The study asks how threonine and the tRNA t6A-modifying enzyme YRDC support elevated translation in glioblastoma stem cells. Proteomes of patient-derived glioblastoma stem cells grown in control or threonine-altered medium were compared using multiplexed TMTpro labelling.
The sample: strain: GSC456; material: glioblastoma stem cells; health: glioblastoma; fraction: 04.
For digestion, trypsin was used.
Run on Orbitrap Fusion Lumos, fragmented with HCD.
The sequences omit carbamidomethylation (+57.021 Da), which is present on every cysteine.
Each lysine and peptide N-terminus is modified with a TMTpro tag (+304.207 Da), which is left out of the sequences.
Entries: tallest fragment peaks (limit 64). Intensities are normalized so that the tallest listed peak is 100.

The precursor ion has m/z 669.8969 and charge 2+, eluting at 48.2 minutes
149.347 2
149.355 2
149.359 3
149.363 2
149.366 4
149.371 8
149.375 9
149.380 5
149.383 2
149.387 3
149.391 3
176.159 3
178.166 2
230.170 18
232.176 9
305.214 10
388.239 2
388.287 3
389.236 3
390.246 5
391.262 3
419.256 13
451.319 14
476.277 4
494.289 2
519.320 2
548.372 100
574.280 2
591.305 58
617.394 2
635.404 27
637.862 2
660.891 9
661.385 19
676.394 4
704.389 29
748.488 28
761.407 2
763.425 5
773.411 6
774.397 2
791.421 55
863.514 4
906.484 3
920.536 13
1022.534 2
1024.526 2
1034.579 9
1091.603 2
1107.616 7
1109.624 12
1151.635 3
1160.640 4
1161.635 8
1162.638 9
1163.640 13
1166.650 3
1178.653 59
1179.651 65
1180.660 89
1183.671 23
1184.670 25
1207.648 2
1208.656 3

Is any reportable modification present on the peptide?
No modifications to list.

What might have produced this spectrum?
#1 NGDLSPK, probability 99%

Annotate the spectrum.
intact tag 305.214
a1 391.262
b1 419.256
y1 451.319
b2 476.277
y2 548.372
b3-17 574.280
b3 591.305
y3-18 617.394
y3 635.404
prec-18^2 660.891
prec-17^2 661.385
a4 676.394
b4 704.389
y4 748.488
a5 763.425
b5-18 773.411
b5-17 774.397
b5 791.421
y5 863.514
y6 920.536

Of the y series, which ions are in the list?
y1, y2, y3, y4, y5 and y6.